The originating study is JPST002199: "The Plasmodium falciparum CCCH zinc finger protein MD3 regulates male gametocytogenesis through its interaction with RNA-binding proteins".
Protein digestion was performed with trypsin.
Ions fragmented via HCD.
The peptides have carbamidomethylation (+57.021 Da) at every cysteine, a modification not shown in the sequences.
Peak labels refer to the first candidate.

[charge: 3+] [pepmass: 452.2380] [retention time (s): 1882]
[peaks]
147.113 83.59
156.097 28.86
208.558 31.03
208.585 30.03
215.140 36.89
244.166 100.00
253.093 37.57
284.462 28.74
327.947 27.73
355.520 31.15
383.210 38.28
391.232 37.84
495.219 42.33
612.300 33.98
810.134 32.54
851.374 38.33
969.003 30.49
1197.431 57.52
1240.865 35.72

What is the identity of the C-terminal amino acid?
Lysine [K].

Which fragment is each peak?
y1 +K = 147.113, y2 +P = 244.166, y3 +F = 391.232, b4 = 495.219, y10-H2O 2+ = 612.300, a2 = 215.140, int(DH) = 253.093

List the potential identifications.
LEDHIENIFPK
Certainty: 0.99